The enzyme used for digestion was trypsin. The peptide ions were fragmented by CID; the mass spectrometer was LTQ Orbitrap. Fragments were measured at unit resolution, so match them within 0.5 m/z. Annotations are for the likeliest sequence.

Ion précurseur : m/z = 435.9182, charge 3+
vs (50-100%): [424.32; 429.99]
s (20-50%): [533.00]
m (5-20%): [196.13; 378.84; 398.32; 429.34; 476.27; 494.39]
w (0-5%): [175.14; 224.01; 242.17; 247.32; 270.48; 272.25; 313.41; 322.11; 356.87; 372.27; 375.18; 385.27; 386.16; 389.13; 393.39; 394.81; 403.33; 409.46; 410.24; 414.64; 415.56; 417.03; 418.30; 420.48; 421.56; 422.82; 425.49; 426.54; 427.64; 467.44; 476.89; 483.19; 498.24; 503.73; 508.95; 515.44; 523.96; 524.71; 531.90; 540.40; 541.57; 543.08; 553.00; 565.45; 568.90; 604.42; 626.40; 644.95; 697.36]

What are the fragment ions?
483.19: y4
540.40: y5
398.32: y8²⁺
476.27: y9²⁺
533.00: y10²⁺
494.39: b4-NH3
429.99: prec-H2O³⁺
541.57: y5+i

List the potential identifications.
QIIRPGTGPNPR
Estimated confidence: 0.99